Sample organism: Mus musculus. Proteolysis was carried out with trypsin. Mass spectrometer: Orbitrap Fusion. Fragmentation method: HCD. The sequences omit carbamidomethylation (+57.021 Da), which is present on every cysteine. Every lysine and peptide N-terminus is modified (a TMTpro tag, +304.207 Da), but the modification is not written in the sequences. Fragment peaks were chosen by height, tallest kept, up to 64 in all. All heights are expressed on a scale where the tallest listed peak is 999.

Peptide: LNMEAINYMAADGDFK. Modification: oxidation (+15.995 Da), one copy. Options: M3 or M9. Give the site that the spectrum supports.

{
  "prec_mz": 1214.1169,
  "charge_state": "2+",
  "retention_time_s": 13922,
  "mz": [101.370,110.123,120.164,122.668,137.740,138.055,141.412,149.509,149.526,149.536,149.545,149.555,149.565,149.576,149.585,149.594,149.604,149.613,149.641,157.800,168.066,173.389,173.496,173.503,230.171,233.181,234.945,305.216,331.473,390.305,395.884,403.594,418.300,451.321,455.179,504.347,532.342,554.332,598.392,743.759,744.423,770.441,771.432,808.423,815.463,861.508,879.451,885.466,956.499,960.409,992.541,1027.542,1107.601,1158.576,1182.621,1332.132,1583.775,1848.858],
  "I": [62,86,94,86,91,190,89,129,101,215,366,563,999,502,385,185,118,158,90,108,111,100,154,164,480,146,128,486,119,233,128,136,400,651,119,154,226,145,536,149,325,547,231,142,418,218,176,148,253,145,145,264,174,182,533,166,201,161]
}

b5 at 879.451, b6 at 992.541 and y8 at 1158.576 will fit M3 but will not fit M9. With the modification at M3, the peptide reads LNM[Oxidation]EAINYMAADGDFK.

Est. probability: 99%
Fragment assignments:
  451.321 y1
  598.392 y2
  770.441 y4
  885.466 y5
  956.499 y6
  1027.542 y7
  1158.576 y8
  418.300 b1
  532.342 b2
  808.423 b4
  879.451 b5
  992.541 b6
  744.423 b4-64
  815.463 b5-64
  390.305 a1
  504.347 a2
  305.216 cleaved tag